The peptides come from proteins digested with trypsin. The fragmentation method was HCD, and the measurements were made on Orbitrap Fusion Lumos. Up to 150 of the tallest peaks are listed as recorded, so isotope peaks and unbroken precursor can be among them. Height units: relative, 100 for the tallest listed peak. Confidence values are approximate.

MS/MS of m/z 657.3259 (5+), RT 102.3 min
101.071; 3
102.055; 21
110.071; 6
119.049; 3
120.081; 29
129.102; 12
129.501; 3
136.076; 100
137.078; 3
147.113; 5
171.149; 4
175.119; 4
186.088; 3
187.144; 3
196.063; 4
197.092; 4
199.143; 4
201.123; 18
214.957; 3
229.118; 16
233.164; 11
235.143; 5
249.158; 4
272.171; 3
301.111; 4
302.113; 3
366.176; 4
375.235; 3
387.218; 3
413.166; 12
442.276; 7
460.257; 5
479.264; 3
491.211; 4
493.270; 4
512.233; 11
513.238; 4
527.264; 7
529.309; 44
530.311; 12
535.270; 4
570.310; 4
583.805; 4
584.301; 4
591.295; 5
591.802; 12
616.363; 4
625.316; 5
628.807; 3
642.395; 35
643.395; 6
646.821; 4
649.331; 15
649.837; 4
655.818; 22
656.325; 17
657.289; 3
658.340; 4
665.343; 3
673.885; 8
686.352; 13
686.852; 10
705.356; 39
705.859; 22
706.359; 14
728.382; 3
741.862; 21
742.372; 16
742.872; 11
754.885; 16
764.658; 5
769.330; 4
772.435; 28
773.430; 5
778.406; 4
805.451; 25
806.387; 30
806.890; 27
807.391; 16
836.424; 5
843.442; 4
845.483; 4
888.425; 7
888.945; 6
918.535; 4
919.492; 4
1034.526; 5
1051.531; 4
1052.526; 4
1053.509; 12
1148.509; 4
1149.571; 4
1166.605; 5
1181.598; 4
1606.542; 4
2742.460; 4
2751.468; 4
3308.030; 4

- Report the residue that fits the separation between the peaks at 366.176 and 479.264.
  The step is 113.088; leucine or isoleucine (L/I) has residue mass 113.084 and matches it.

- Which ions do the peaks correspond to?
  - 175.119: y1 +R
- 375.235: y3 +SI
- 772.435: y7
- 919.492: y8 +F
- 460.257: y8^2
- 1034.526: y9 +D
- 1181.598: y10 +F
- 591.295: y10^2
- 705.356: y12^2 +VE
- 754.885: y13^2 +V
- 836.424: y14^2 +Y
- 229.118: b2 +VE
- 366.176: b3 +H
- 479.264: b4 +I
- 843.442: b7 +NLH
- 535.270: b9^2 +PE
- 649.331: b11^2 +LD
- 741.862: b13^2 +GQ
- 806.387: b14^2 +E
- 625.316: b16^3 +YV
- 1051.531: b18^2 +VE
- 646.821: y11-18^2
- 201.123: a2
- 171.149: internal-VV-28
- 186.088: internal-GQ
- 199.143: internal-VV
- 301.111: internal-DGQ
- 491.211: internal-VEFD
- 512.233: internal-PELDG
- 101.071: Imm-Q
- 102.055: Imm-E
- 110.071: Imm-H
- 120.081: Imm-F
- 136.076: Imm-Y
- 137.078: Imm-Y isotope
- 513.238: internal-PELDG isotope
- 649.837: b11^2 isotope
- 705.859: y12^2 isotope
- 706.359: y12^2 2nd isotope
- 806.890: b14^2 isotope
- 807.391: b14^2 2nd isotope

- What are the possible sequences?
  VEHINLHPELDGQEYVVEFDFPGKDSIR
Conf.: very strong, 99%

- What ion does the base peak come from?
  The ion observed at m/z 136.076 is Imm-Y. It represents the immonium ion of tyrosine.

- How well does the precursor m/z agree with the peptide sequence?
  The calculated m/z equals 657.3271; accordingly, the error equals -1.9 ppm.

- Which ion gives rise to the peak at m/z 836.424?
  Peak m/z 836.424 -> y14^2: the last 14 residues (YVVEFDFPGKDSIR), charge 2+.

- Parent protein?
  DNA topoisomerase 1 (Top1, Q04750), residues 511 to 538.